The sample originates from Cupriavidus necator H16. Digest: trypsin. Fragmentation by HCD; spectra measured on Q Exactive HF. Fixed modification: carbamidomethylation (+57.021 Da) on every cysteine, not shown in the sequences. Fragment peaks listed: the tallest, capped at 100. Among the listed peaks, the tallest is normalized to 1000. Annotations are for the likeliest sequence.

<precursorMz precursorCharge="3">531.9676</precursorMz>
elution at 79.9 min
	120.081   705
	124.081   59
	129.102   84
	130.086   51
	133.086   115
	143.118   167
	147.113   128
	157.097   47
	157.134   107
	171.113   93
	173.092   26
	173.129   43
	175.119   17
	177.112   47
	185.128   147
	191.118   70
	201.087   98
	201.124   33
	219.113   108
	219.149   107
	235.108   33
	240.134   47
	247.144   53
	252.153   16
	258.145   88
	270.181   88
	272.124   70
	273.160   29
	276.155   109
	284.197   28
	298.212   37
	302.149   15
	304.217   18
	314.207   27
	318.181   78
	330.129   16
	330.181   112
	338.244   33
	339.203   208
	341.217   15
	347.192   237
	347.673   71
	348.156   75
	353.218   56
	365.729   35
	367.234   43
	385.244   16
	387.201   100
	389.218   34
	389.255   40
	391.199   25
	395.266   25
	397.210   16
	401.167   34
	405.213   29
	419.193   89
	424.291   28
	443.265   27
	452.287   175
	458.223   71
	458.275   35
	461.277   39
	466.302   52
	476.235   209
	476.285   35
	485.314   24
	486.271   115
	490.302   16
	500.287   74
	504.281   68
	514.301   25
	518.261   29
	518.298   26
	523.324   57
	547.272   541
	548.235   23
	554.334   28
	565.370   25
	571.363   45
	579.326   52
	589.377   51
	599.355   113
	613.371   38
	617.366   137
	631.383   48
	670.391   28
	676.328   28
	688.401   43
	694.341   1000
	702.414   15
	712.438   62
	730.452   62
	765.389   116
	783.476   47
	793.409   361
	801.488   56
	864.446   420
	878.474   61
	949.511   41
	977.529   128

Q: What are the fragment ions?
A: 120.08 -> imm. F, 129.10 -> a2, 130.09 -> y1-NH3, 143.12 -> int. GI-CO, 147.11 -> y1, 157.10 -> b2, 157.13 -> int. LA-CO, 171.11 -> int. GI, 173.09 -> int. AE-CO, 173.13 -> int. SI-CO, 185.13 -> int. LA, 191.12 -> int. FA-CO, 201.09 -> int. AE, 201.12 -> int. SI, 219.11 -> int. FA, 219.15 -> int. VF-CO, 235.11 -> int. FS, 247.14 -> int. VF, 258.15 -> y2-H2O, 270.18 -> b3, 272.12 -> int. AEA, 276.16 -> y2, 284.20 -> int. LAV, 298.21 -> int. ILA, 314.21 -> int. SIL, 318.18 -> int. GIF, 330.13 -> int. EAE, 347.19 -> y3, 347.67 -> y6(2+), 348.16 -> int. FAE, 385.24 -> int. SILA, 389.22 -> int. AVFA, 397.21 -> y7(2+), 401.17 -> int. AEAE, 405.21 -> int. GIFS, 419.19 -> int. FAEA, 458.22 -> y4-H2O, 461.28 -> int. IFSI, 476.24 -> y4, 476.29 -> a5, 486.27 -> b5-H2O, 504.28 -> b5, 547.27 -> y5, 599.36 -> b6-H2O, 617.37 -> b6, 676.33 -> y6-H2O, 694.34 -> y6, 712.44 -> b7-H2O, 730.45 -> b7, 783.48 -> b8-H2O, 793.41 -> y7, 801.49 -> b8, 864.45 -> y8, 977.53 -> y9

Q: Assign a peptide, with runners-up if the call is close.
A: VGIFSILAVFAEAEK 0.99